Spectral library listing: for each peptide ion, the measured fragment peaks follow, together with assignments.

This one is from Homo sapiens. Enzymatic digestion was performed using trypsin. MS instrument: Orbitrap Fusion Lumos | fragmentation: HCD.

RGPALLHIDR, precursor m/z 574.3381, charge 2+
110.071; 63 (Imm-H) / 136.075; 17 / 157.108; 13 (y1-H2O) / 158.092; 9 (y1-NH3) / 169.108; 12 / 173.149; 9 / 175.118; 100 (y1) / 178.326; 22 / 197.102; 13 (b2-NH3) / 230.169; 90 /
251.150; 12 (internal-LH) / 290.147; 8 (y2) / 301.130; 8 / 321.691; 8 / 364.183; 10 / 373.227; 26 (b7^2+) / 376.276; 40 / 418.234; 22 / 472.792; 8 / 473.296; 11 /
487.285; 17 (b9^2+) / 495.304; 14 (b5) / 497.797; 12 / 505.317; 15 / 517.803; 8 / 531.317; 10 / 540.289; 14 (y4) / 544.324; 13 / 549.788; 10 / 562.339; 11 /
563.362; 11 / 563.783; 12 / 565.331; 18 (p-H2O^2+) / 565.825; 89 (p-NH3^2+) / 568.338; 12 / 580.393; 19 (a6) / 591.360; 14 (b6-NH3) / 608.388; 46 (b6) / 613.317; 9 / 648.386; 11 /
653.373; 10 (y5) / 656.348; 14 / 673.378; 8 / 700.415; 11 / 727.356; 13 / 745.444; 23 (b7) / 746.438; 11 / 753.400; 8 / 766.456; 8 (y6) / 773.934; 14 /
781.957; 14 / 782.450; 36 / 782.946; 55 / 830.536; 9 (a8) / 858.521; 8 (b8) / 901.570; 10 / 934.545; 29 (y8) / 956.525; 15 (b9-NH3) / 973.551; 61 (b9) / 974.524; 8 /
990.566; 38 / 991.562; 47 (y9) / 992.551; 11 / 1088.626; 10
ID confidence: 99%